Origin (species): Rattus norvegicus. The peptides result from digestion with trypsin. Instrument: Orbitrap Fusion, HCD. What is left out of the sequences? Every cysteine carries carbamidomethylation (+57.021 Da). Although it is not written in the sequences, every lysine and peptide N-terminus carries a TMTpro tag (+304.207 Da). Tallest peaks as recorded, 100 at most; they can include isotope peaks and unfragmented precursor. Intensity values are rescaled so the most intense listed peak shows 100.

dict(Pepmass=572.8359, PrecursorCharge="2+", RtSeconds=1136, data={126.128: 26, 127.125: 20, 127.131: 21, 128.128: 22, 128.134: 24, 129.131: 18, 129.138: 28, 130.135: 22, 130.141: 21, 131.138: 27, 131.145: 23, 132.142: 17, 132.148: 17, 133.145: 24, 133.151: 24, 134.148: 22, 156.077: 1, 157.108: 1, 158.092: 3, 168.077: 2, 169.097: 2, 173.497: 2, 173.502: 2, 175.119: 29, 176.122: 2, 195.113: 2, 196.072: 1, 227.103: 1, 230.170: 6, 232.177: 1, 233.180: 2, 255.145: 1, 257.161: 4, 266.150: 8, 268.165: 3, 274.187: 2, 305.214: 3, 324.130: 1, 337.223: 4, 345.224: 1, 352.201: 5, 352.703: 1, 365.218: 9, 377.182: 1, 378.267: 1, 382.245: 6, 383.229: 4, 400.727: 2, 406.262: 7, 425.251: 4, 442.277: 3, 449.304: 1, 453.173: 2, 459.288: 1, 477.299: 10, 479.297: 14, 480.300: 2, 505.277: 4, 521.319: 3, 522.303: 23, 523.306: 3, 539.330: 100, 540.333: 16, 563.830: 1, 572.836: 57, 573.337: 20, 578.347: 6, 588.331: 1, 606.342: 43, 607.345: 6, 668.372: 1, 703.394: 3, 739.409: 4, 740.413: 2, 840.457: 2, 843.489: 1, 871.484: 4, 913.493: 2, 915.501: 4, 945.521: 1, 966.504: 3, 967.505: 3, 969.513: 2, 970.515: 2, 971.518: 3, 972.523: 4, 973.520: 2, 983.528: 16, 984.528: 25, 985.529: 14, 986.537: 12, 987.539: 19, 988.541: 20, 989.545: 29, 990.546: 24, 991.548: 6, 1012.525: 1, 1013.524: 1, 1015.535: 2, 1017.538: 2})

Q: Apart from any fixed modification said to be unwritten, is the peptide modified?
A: No, there is none to report.

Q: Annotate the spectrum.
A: 539.330 y5+, 572.836 precursor++, 606.342 b3+, 175.119 y1+, 129.138 reporter ion, 131.138 reporter ion, 126.128 reporter ion, 128.134 reporter ion, 133.151 reporter ion, 133.145 reporter ion, 522.303 y5-NH3+, 131.145 reporter ion, 130.135 reporter ion, 134.148 reporter ion, 128.128 reporter ion, 130.141 reporter ion, 127.131 reporter ion, 573.337 precursor++ iso1, 127.125 reporter ion, 129.131 reporter ion, 132.142 reporter ion, 132.148 reporter ion, 540.333 y5+ iso1, 477.299 b2+, 365.218 int PPAV, 266.150 int PPA, 406.262 b1+, 578.347 a3+, 607.345 b3+ iso1, 425.251 y4-NH3+, 871.484 b6+, 739.409 y7+, 257.161 y2-NH3+, 523.306 y5-NH3+ iso1, 305.214 intact tag, 442.277 y4+, 268.165 int PAV, 703.394 b4+, 158.092 y1-NH3+, 169.097 int PA, 274.187 y2+, 195.113 int PP, 740.413 y7+ iso1, 176.122 y1+ iso1, 563.830 precursor-H2O++, 668.372 y6+, 378.267 a1+, 345.224 y3+, 588.331 b3-H2O+, 843.489 a6+, 449.304 a2+, 157.108 y1-H2O+, 459.288 b2-H2O+, 227.103 int EP

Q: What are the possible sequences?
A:
- TAEPPAVR, probability 99%